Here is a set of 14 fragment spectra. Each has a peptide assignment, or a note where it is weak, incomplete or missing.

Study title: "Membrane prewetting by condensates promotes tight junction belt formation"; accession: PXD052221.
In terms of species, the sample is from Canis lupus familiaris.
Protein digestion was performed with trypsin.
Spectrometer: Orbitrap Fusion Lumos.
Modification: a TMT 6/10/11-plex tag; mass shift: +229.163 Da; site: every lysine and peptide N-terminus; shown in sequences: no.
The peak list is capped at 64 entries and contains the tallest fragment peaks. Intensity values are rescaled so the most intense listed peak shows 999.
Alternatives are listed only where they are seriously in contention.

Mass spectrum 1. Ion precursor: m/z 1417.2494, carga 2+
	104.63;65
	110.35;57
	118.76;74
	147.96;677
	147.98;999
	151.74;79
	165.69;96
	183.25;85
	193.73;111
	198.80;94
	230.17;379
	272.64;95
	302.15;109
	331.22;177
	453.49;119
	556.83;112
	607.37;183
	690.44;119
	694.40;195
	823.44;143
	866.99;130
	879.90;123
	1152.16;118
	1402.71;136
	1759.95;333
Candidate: TYLSEGPYYVKPISTTAVEGAE
Chance of being right: 90%
Also possible: n/a
Mods: only the fixed ones | Elemental formula: C124[13C]8H203N25[15N]2O41 | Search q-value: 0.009
Assigned peaks:
  230.17 tag ion
  331.22 b1
  607.37 b3
  694.40 b4
  823.44 b5
  1402.71 b10
  1759.95 b11

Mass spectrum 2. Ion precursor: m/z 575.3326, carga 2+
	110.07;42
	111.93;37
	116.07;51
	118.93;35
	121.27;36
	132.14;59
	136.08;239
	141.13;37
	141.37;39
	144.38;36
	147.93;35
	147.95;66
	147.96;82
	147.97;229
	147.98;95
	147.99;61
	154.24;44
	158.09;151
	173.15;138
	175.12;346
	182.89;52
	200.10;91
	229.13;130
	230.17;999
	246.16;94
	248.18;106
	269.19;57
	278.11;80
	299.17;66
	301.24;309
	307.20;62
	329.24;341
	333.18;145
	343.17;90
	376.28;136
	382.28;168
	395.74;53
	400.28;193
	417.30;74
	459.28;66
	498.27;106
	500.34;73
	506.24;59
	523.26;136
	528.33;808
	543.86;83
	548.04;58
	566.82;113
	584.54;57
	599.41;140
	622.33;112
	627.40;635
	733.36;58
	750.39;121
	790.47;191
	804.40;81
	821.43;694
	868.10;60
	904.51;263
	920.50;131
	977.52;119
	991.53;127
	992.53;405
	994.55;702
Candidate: VAQVYNAR
Chance of being right: 99%
Also possible: n/a
Mods: only the fixed ones | Elemental formula: C48[13C]4H85N14[15N]O14 | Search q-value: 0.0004
Assigned peaks:
  136.08 immonium Y
  158.09 y1-NH3
  175.12 y1
  200.10 internal-AQ
  229.13 y2-NH3
  230.17 tag ion
  246.16 y2
  278.11 internal-YN
  299.17 internal-AQV
  301.24 a1
  329.24 b1
  343.17 y3-NH3
  400.28 b2
  500.34 a3
  506.24 y4-NH3
  523.26 y4
  528.33 b3
  566.82 precursor-NH3++
  599.41 a4
  622.33 y5
  627.40 b4
  733.36 y6-NH3
  750.39 y6
  790.47 b5
  804.40 y7-NH3
  821.43 y7
  904.51 b6

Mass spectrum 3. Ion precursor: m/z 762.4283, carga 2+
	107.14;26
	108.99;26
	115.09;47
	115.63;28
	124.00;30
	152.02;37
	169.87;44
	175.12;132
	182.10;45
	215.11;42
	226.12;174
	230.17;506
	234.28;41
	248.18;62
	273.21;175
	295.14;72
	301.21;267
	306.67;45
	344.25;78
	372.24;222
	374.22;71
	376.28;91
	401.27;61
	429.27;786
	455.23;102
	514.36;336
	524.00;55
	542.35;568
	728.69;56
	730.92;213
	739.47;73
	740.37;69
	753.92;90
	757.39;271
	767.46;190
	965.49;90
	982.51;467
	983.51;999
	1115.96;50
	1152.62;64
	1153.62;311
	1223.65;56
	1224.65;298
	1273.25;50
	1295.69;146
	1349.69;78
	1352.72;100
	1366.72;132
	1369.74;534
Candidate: AAGLPQPAGSAAAGR
Chance of being right: 99%
Also possible: n/a
Mods: only the fixed ones | Elemental formula: C62[13C]4H111N20[15N]O20 | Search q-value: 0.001
Assigned peaks:
  175.12 y1
  215.11 y2-NH3
  226.12 internal-PQ
  230.17 tag ion
  273.21 a1
  301.21 b1
  344.25 a2
  372.24 b2
  374.22 y4
  401.27 a3
  429.27 b3
  455.23 internal-PAGSAA
  514.36 a4
  542.35 b4
  739.47 a6
  740.37 y9-NH3
  753.92 precursor-NH3++
  757.39 y9
  767.46 b6
  965.49 y11-NH3
  982.51 y11
  1152.62 y13
  1223.65 y14

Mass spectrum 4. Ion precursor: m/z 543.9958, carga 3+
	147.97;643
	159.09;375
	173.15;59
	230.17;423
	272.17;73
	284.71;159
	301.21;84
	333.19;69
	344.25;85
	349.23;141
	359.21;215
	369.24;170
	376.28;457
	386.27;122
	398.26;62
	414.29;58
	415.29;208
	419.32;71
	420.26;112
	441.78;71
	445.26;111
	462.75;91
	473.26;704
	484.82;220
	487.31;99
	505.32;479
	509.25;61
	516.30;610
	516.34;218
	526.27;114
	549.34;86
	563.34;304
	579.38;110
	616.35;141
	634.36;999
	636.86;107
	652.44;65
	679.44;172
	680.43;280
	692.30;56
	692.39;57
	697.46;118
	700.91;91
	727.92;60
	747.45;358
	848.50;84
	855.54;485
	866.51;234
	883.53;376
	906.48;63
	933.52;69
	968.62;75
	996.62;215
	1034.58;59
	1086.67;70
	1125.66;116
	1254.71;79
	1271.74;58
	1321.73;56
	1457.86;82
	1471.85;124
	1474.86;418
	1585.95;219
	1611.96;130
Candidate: RPLTWIEEK
Chance of being right: 99%
Also possible: n/a
Mods: only the fixed ones | Elemental formula: C70[13C]8H126N16[15N]2O19 | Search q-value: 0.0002
Assigned peaks:
  159.09 immonium W
  230.17 tag ion
  349.23 b4++
  376.28 y1
  386.27 b1
  487.31 y2-H2O
  505.32 y2
  563.34 b7++
  579.38 b3-NH3
  616.35 y3-H2O
  634.36 y3
  679.44 b4-H2O
  680.43 b4-NH3
  697.46 b4
  747.45 y4
  855.54 a5
  866.51 b5-NH3
  883.53 b5
  933.52 y5
  968.62 a6
  996.62 b6
  1034.58 y6
  1125.66 b7
  1254.71 b8

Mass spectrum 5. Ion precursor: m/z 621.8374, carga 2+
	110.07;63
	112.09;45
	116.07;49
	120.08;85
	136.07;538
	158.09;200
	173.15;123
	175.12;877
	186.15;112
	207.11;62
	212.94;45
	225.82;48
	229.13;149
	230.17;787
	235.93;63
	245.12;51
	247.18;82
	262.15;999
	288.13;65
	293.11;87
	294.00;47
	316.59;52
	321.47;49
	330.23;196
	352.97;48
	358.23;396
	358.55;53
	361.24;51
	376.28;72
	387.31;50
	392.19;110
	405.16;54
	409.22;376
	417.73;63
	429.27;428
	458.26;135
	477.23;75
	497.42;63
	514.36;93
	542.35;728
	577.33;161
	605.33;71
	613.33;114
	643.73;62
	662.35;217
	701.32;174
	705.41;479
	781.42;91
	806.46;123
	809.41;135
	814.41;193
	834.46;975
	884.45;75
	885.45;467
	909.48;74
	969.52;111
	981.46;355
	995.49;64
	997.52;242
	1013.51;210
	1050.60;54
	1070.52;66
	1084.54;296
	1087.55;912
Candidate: QALYEYAR
Chance of being right: 99%
Also possible: n/a
Mods: only the fixed ones | Elemental formula: C54[13C]4H88N13[15N]O16 | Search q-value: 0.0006
Assigned peaks:
  112.09 immonium R-NH3
  136.07 immonium Y
  158.09 y1-NH3
  175.12 y1
  229.13 y2-NH3
  230.17 tag ion
  293.11 internal-YE
  330.23 a1
  358.23 b1
  392.19 y3-NH3
  409.22 y3
  429.27 b2
  477.23 internal-ALYE
  514.36 a3
  542.35 b3
  613.33 precursor-NH3++
  701.32 y5
  705.41 b4
  806.46 a5
  814.41 y6
  834.46 b5
  885.45 y7
  969.52 a6
  997.52 b6

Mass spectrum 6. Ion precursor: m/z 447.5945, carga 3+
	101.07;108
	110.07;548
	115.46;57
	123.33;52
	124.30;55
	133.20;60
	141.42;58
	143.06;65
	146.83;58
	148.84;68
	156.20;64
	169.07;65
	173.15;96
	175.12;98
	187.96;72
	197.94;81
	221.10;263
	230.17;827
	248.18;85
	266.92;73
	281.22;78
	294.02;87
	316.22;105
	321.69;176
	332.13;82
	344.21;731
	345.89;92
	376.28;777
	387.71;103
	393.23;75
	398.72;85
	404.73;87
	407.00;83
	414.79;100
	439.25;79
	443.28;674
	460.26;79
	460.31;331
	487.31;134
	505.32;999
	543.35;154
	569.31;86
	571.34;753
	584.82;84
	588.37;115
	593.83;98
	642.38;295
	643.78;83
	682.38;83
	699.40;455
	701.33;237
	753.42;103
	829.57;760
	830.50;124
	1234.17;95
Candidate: NVQQHEK
Chance of being right: 99%
Also possible: n/a
Mods: only the fixed ones | Elemental formula: C52[13C]8H99N15[15N]2O17 | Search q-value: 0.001
Assigned peaks:
  101.07 immonium Q
  110.07 immonium H
  230.17 tag ion
  316.22 a1
  321.69 y3++
  344.21 b1
  376.28 y1
  443.28 b2
  487.31 y2-H2O
  505.32 y2
  543.35 a3
  571.34 b3
  642.38 y3
  699.40 b4

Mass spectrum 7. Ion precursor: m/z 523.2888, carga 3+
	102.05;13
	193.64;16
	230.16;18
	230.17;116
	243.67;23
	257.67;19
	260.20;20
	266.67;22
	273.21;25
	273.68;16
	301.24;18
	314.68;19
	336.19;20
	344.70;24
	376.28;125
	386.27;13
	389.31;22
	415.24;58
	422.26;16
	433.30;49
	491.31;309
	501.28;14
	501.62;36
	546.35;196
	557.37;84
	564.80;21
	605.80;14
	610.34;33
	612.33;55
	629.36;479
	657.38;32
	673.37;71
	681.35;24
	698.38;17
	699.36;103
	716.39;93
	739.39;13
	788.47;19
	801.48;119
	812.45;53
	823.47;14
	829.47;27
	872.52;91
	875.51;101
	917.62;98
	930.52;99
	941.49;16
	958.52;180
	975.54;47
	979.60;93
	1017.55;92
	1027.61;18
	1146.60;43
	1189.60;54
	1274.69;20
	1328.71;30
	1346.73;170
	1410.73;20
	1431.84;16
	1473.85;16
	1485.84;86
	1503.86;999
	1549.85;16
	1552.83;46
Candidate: RQDSLESM[+15.9949]K
Chance of being right: 99%
Also possible: n/a
Mods: oxidation on M8 | Elemental formula: C59[13C]8H116N16[15N]2O22S | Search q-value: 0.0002
Assigned peaks:
  102.05 immonium E
  193.64 b1++
  230.17 tag ion
  257.67 b2++
  376.28 y1
  386.27 b1
  415.24 b5++
  546.35 y3-CH4SO
  610.34 y3
  612.33 b3-NH3
  629.36 b3
  698.38 b4-H2O
  699.36 b4-NH3
  716.39 b4
  739.39 y4
  788.47 y5-CH4SO
  801.48 a5
  812.45 b5-NH3
  829.47 b5
  875.51 y6-CH4SO
  930.52 a6
  941.49 b6-NH3
  958.52 b6

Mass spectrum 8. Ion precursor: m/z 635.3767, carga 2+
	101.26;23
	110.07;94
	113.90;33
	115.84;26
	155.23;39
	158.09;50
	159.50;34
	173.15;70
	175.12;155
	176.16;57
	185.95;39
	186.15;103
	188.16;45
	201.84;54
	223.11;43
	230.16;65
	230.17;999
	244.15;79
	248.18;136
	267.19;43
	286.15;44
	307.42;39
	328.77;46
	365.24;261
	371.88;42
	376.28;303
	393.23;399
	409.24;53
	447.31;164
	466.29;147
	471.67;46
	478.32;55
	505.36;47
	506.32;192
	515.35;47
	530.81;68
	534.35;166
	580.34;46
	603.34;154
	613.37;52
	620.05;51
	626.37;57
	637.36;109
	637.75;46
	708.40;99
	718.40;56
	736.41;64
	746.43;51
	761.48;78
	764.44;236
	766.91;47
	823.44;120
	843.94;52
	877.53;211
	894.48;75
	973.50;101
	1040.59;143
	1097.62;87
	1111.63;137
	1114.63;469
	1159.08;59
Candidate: YIETSAK
Chance of being right: 65%
Also possible: YLETSAK (30%)
Assigned peaks (top candidate):
  230.17 tag ion
  365.24 a1
  376.28 y1
  393.23 b1
  447.31 y2
  478.32 a2
  506.32 b2
  534.35 y3
  626.37 precursor-H2O++
  718.40 b4-H2O
  736.41 b4
  746.43 y5-H2O
  764.44 y5
  823.44 b5
  877.53 y6
  894.48 b6

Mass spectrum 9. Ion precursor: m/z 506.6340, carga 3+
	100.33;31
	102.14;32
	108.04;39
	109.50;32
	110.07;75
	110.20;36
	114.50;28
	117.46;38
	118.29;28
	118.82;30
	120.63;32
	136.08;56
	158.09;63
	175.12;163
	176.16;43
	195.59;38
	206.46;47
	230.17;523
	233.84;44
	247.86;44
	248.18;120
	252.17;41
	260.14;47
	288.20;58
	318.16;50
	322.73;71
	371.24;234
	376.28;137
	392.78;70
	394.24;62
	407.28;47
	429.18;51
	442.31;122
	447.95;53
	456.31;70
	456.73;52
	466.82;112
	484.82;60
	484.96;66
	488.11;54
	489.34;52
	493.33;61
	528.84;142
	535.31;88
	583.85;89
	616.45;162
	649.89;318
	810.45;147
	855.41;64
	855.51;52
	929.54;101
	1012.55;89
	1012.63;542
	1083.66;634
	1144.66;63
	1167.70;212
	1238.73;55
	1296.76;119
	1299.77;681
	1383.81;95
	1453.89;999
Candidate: GKPAVGDM[+15.9949]LR
Chance of being right: 98%
Also possible: n/a
Mods: oxidation on M8 | Elemental formula: C60[13C]8H118N16[15N]2O18S | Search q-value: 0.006
Assigned peaks:
  158.09 y1-NH3
  175.12 y1
  230.17 tag ion
  288.20 y2
  322.73 b2++
  371.24 y3-CH4SO
  456.31 b5++
  484.82 b6++
  616.45 a2
  810.45 y8-CH4SO
  1083.66 b7

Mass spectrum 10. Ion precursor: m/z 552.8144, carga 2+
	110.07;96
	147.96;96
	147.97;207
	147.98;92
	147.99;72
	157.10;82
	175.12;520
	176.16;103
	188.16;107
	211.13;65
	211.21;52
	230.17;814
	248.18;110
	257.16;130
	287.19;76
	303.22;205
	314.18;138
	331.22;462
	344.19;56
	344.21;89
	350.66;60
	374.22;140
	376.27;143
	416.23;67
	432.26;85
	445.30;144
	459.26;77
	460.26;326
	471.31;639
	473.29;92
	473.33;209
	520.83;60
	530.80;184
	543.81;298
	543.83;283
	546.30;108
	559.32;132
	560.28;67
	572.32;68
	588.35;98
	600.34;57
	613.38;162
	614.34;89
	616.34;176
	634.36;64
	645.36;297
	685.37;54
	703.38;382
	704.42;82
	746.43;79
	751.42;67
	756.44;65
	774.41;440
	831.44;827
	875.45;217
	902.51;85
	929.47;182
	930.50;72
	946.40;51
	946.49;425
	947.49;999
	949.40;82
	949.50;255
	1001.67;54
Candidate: TEVSGAGVR
Chance of being right: 99%
Also possible: n/a
Mods: only the fixed ones | Elemental formula: C43[13C]4H82N13[15N]O16 | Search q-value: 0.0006
Assigned peaks:
  175.12 y1
  230.17 tag ion
  257.16 y2-NH3
  303.22 a1
  314.18 y3-NH3
  331.22 b1
  432.26 a2
  459.26 y5
  460.26 b2
  543.81 precursor-H2O++
  546.30 y6
  559.32 b3
  645.36 y7
  685.37 b5-H2O
  703.38 b5
  774.41 b6
  831.44 b7
  902.51 a8
  930.50 b8

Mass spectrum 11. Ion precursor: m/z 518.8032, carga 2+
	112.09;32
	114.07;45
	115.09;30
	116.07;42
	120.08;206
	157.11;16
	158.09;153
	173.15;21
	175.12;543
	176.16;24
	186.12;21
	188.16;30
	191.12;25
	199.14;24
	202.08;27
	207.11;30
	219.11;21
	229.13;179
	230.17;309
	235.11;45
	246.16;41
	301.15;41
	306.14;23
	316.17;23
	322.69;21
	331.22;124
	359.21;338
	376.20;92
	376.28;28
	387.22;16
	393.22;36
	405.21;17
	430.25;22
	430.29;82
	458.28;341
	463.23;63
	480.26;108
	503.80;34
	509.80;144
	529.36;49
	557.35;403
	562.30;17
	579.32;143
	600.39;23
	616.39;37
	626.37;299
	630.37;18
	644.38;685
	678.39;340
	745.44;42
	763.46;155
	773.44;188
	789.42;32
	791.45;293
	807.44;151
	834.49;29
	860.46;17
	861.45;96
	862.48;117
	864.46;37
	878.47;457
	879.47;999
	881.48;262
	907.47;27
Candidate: EVVSFAR
Chance of being right: 99%
Also possible: n/a
Mods: only the fixed ones | Elemental formula: C44[13C]4H78N11[15N]O13 | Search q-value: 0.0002
Assigned peaks:
  112.09 immonium R-NH3
  120.08 immonium F
  157.11 y1-H2O
  158.09 y1-NH3
  175.12 y1
  191.12 internal-FA-CO
  199.14 internal-VV
  207.11 internal-SF-CO
  219.11 internal-FA
  229.13 y2-NH3
  230.17 tag ion
  235.11 internal-SF
  246.16 y2
  306.14 internal-SFA
  331.22 a1
  359.21 b1
  376.20 y3-NH3
  393.22 y3
  405.21 internal-VSFA
  430.29 a2
  458.28 b2
  463.23 y4-NH3
  480.26 y4
  509.80 precursor-H2O++
  529.36 a3
  557.35 b3
  562.30 y5-NH3
  579.32 y5
  616.39 a4
  626.37 b4-H2O
  644.38 b4
  678.39 y6
  763.46 a5
  773.44 b5-H2O
  791.45 b5
  834.49 a6
  862.48 b6

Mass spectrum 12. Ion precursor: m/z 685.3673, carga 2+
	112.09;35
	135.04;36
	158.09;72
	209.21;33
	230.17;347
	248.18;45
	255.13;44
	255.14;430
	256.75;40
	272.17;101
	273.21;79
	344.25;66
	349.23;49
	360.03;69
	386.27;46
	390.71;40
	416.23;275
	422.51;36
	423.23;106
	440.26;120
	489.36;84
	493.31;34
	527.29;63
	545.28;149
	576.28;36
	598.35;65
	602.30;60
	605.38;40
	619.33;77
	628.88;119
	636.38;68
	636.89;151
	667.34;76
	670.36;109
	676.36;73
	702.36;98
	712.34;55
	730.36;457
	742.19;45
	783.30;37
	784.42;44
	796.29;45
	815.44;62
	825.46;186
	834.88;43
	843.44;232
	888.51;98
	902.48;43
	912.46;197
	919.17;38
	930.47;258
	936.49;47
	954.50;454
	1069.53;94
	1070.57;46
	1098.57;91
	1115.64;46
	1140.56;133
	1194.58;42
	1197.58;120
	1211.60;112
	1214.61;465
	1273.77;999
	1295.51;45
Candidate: ADEGQLSPAPR
Chance of being right: 99%
Also possible: n/a
Mods: only the fixed ones | Elemental formula: C55[13C]4H97N16[15N]O20 | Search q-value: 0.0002
Assigned peaks:
  112.09 immonium R-NH3
  158.09 y1-NH3
  230.17 tag ion
  255.14 y2-NH3
  272.17 y2
  273.21 a1
  416.23 b2
  423.23 y4-NH3
  440.26 y4
  527.29 y5
  545.28 b3
  602.30 b4
  676.36 precursor-H2O++
  702.36 a5
  712.34 b5-H2O
  730.36 b5
  815.44 a6
  825.46 y8
  843.44 b6
  902.48 a7
  912.46 b7-H2O
  930.47 b7
  936.49 y9-H2O
  954.50 y9
  1069.53 y10
  1070.57 a9
  1098.57 b9

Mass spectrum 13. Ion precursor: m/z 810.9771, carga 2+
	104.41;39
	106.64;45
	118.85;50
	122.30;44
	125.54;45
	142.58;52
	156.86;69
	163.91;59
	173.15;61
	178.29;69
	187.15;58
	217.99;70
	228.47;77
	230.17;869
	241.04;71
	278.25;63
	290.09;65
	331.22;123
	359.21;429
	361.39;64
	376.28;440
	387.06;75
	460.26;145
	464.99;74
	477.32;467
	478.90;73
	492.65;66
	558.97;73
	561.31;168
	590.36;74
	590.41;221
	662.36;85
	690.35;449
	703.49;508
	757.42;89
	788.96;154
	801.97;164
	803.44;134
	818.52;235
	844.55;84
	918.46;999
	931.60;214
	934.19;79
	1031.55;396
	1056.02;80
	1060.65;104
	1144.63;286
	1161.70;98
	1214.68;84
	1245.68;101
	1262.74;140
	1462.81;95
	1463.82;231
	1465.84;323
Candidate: ETTELDLLTK
Chance of being right: 99%
Also possible: n/a
Mods: only the fixed ones | Elemental formula: C66[13C]8H127N13[15N]2O24 | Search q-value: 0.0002
Assigned peaks:
  230.17 tag ion
  331.22 a1
  359.21 b1
  376.28 y1
  460.26 b2
  477.32 y2
  561.31 b3
  590.41 y3
  662.36 a4
  690.35 b4
  703.49 y4
  801.97 precursor-H2O++
  803.44 b5
  818.52 y5
  918.46 b6
  931.60 y6
  1031.55 b7
  1060.65 y7
  1144.63 b8
  1161.70 y8
  1245.68 b9
  1262.74 y9

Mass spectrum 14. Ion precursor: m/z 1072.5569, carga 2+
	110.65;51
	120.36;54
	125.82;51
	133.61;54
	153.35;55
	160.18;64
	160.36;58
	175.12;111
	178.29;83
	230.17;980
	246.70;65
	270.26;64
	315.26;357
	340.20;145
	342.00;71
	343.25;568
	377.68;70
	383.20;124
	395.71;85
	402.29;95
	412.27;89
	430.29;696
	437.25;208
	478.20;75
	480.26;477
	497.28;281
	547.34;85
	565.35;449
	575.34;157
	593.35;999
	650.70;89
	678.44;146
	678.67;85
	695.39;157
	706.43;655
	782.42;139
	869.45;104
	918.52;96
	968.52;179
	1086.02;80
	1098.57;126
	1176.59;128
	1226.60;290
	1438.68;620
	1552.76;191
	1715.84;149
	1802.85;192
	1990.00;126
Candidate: ISYIPDEEVSSPTPPQR
Chance of being right: 99%
Also possible: n/a
Mods: only the fixed ones | Elemental formula: C92[13C]4H151N22[15N]O32 | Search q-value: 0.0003
Assigned peaks:
  175.12 y1
  230.17 tag ion
  315.26 a1
  343.25 b1
  383.20 y3-NH3
  402.29 a2
  412.27 b2-H2O
  430.29 b2
  480.26 y4-NH3
  497.28 y4
  565.35 a3
  575.34 b3-H2O
  593.35 b3
  678.44 a4
  695.39 y6
  706.43 b4
  782.42 y7
  869.45 y8
  918.52 b6
  968.52 y9
  1176.59 b8
  1226.60 y11
  1438.68 y13